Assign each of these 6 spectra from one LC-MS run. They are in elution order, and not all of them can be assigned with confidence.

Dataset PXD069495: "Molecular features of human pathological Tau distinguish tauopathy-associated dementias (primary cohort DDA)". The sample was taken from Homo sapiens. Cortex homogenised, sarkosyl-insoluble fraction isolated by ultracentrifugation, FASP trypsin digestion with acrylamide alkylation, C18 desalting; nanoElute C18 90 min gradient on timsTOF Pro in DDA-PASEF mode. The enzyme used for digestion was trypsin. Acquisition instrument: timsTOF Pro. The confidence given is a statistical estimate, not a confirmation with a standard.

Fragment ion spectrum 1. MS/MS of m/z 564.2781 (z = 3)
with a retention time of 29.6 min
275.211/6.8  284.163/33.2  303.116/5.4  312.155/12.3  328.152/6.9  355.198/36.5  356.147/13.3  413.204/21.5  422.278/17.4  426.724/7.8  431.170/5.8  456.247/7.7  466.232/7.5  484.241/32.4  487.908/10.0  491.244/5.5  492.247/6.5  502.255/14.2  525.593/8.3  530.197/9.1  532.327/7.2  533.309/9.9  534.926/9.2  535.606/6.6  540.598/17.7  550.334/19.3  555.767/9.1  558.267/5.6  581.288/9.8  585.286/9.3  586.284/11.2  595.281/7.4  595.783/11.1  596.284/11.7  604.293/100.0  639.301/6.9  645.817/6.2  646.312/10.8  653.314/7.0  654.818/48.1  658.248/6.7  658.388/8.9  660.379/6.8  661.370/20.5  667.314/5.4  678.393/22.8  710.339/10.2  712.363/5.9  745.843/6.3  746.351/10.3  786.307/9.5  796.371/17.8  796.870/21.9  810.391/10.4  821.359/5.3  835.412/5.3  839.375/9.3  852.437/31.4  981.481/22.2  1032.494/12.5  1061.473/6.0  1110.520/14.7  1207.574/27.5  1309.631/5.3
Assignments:
m/z 275.21: y2 +KK
m/z 422.28: y3 +F
m/z 550.33: y4 +Q
m/z 678.39: y5 +Q
m/z 852.44: y6 +C(pam)
m/z 426.72: y6++
m/z 981.48: y7 +E
m/z 491.24: y7++
m/z 1110.52: y8 +E
m/z 555.77: y8++
m/z 1207.57: y9 +P
m/z 604.29: y9++
m/z 654.82: y10++ +T
m/z 502.26: y12+++ +T(-h2o)L
m/z 810.39: y13++ +D
m/z 540.60: y13+++
m/z 484.24: b5
m/z 581.29: b6 +P
m/z 710.34: b7 +E
m/z 839.38: b8 +E
m/z 532.33: y4-H2O
m/z 533.31: y4-NH3
m/z 661.37: y5-NH3
m/z 835.41: y6-NH3
m/z 595.28: y9-H2O++
m/z 595.78: y9-NH3++
m/z 645.82: y10-H2O++
m/z 646.31: y10-NH3++
m/z 466.23: b5-H2O
m/z 821.36: b8-H2O
m/z 456.25: a5
m/z 558.27: prec-H2O+++
m/z 312.16: internal-DT(-h2o)L
m/z 328.15: internal-TPE
m/z 356.15: internal-PEE
m/z 413.20: internal-DT(-h2o)LT
m/z 431.17: internal-C(pam)QQ
m/z 658.25: internal-PEEC(pam)Q
m/z 786.31: internal-PEEC(pam)QQ
m/z 596.28: y9-NH3++ iso1
Rank 1: ADT(-h2o)LTPEEC(pam)QQFKK
Estimated confidence: uncertain
Next best: AD(-h2o)TLTPEEC(pam)QQFKK [outside chance]; ADTLT(-h2o)PEEC(pam)QQFKK [outside chance]
Too few site-determining ions to place the modification firmly.
Taxon: Homo sapiens

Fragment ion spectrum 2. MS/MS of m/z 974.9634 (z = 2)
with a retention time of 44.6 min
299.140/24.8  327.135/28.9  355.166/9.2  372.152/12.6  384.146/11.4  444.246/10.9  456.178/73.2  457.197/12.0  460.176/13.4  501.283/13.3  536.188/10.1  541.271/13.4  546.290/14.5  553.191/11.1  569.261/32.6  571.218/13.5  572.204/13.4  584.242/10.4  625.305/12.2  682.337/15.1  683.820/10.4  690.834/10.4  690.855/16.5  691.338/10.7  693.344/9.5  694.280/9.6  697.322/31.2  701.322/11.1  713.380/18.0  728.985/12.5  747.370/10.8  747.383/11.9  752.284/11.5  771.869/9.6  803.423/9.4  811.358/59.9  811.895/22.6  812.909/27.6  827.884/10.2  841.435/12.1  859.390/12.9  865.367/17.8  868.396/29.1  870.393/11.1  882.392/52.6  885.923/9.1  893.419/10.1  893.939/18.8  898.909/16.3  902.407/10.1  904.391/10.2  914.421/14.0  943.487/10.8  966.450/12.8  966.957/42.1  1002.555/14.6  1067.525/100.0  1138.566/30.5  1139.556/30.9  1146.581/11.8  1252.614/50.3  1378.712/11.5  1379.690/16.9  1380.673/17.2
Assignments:
m/z 713.38: y6
m/z 841.44: y7 +Q
m/z 1067.53: y9 +PE
m/z 1138.57: y10 +A
m/z 1252.61: y11 +N
m/z 1380.67: y12 +Q
m/z 690.83: y12++
m/z 747.38: y13++ +I
m/z 811.90: y14++ +E
m/z 893.42: y15++ +Y
m/z 327.14: b2 +YY
m/z 456.18: b3 +E
m/z 569.26: b4 +I
m/z 697.32: b5 +Q
m/z 811.36: b6 +N
m/z 882.39: b7 +A
m/z 625.31: y5-NH3
m/z 682.34: y12-NH3++
m/z 865.37: b7-NH3
m/z 299.14: a2
m/z 966.45: prec-NH3++
m/z 691.34: y12++ iso1
Rank 1: YYEIQNAPEQAC(pam)HLAK
Estimated confidence: secure
Taxon: Homo sapiens

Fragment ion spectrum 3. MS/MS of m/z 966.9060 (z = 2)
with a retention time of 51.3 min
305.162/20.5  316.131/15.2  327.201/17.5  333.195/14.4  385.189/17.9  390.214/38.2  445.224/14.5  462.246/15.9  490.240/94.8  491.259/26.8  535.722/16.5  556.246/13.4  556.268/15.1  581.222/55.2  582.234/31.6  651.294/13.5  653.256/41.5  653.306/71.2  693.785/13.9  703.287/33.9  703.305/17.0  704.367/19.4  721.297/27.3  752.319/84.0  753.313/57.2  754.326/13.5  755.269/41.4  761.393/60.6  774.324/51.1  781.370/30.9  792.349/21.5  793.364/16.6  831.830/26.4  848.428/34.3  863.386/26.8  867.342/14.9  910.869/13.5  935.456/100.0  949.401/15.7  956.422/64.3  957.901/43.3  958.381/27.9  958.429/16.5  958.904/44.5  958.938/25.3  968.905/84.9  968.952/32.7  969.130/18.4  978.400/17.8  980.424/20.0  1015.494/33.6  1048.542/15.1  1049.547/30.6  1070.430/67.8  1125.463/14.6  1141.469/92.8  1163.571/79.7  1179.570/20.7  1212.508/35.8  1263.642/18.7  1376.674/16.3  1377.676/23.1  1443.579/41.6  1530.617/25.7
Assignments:
m/z 653.31: y4
m/z 781.37: y5 +Q
m/z 1070.43: y7 +DC(pam)
m/z 1141.47: y8 +A
m/z 1212.51: y9 +A
m/z 693.79: y10++ +C(pam)
m/z 1530.62: y12 +SG
m/z 490.24: b5
m/z 721.30: b7 +GC(pam)
m/z 792.35: b8 +A
m/z 863.39: b9 +A
m/z 978.40: b10 +D
m/z 1443.58: b13 +C(pam)QY
m/z 385.19: b4-H2O
m/z 703.29: b7-H2O
m/z 774.32: b8-H2O
m/z 957.90: prec-H2O++
m/z 958.38: prec-NH3++
Rank 1: LGTMSGC(pam)AADC(pam)QYWER
Estimated confidence: secure
Taxon: Homo sapiens

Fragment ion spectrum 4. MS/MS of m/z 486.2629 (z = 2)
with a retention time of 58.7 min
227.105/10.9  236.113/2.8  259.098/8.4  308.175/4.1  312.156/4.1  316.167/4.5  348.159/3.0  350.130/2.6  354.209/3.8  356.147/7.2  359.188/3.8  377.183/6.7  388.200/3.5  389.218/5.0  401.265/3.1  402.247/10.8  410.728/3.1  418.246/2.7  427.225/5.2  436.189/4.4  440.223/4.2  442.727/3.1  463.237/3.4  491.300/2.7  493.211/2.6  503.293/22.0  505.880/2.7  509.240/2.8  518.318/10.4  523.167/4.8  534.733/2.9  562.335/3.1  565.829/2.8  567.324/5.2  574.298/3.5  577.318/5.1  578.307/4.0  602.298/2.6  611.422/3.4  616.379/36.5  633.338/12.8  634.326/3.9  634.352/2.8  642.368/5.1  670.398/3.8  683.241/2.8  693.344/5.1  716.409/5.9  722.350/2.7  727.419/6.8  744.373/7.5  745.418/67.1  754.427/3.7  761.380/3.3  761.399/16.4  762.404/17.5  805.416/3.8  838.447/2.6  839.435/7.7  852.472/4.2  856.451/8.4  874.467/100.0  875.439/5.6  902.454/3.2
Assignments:
m/z 402.25: y3 +NLR
m/z 503.29: y4 +T
m/z 616.38: y5 +I
m/z 745.42: y6 +E
m/z 874.47: y7 +E
m/z 227.11: b2 +PE
m/z 356.15: b3 +E
m/z 727.42: y6-H2O
m/z 856.45: y7-H2O
Rank 1: PEEITNLR
Estimated confidence: secure
Taxon: Homo sapiens

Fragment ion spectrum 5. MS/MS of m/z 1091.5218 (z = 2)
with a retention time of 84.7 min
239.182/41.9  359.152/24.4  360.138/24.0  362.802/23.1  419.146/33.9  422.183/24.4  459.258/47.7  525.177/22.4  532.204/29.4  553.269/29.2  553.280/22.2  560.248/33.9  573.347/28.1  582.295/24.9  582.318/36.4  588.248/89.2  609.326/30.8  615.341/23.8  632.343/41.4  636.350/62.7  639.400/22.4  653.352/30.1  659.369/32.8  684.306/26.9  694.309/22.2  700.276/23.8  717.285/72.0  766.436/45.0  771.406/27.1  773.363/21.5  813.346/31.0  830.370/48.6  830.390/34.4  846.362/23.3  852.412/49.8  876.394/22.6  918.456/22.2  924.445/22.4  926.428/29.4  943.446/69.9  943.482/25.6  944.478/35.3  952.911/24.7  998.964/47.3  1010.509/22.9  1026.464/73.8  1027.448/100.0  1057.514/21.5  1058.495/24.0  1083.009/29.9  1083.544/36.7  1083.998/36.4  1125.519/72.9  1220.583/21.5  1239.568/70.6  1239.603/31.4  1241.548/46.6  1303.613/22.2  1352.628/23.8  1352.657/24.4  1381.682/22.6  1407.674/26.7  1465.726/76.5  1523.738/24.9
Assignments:
m/z 609.33: y5
m/z 852.41: y7 +NE
m/z 1026.46: y8 +C(pam)
m/z 1125.52: y9 +V
m/z 1239.57: y10 +N
m/z 1352.66: y11 +I
m/z 1465.73: y12 +L
m/z 998.96: y16++
m/z 360.14: b3 +GQC(pam)
m/z 588.25: b5 +DL
m/z 717.29: b6 +E
m/z 830.37: b7 +L
m/z 943.45: b8 +I
m/z 1057.51: b9 +N
m/z 813.35: b7-NH3
m/z 926.43: b8-NH3
m/z 560.25: a5
m/z 1083.01: prec-NH3++
Rank 1: GQC(pam)DLELINVC(pam)NEN(deam)SLFK
Estimated confidence: probable
Taxon: Homo sapiens

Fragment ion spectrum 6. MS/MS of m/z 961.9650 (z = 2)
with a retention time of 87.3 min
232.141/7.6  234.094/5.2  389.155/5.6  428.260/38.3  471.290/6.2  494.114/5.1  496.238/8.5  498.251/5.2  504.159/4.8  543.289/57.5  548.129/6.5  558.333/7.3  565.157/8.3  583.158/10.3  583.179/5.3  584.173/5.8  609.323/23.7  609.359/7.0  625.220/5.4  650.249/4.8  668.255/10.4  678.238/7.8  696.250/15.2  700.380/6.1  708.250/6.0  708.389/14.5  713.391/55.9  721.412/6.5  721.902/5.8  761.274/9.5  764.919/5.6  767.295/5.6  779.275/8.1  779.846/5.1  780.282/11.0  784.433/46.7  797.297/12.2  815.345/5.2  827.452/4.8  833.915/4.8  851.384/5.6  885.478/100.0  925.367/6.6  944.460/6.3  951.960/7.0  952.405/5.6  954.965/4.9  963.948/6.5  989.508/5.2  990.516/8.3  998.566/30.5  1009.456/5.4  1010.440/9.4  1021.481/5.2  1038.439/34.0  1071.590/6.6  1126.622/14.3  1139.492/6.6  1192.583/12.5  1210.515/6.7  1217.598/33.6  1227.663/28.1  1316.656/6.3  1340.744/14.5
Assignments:
m/z 232.14: y2 +GR
m/z 428.26: y4 +PV
m/z 543.29: y5 +D
m/z 713.39: y7 +GL
m/z 784.43: y8 +A
m/z 885.48: y9 +T
m/z 998.57: y10 +I
m/z 1126.62: y11 +Q
m/z 1227.66: y12 +T
m/z 1340.74: y13 +L
m/z 721.41: y14++ +T
m/z 764.92: y15++ +S
m/z 583.16: b6
m/z 696.25: b7 +L
m/z 797.30: b8 +T
m/z 925.37: b9 +Q
m/z 1038.44: b10 +I
m/z 1139.49: b11 +T
m/z 1210.52: b12 +A
m/z 565.16: b6-H2O
m/z 678.24: b7-H2O
m/z 779.28: b8-H2O
m/z 668.26: a7
m/z 1010.44: a10
Rank 1: AC(triox)GDSTLTQITAGLDPVGR
Estimated confidence: probable
Taxon: Homo sapiens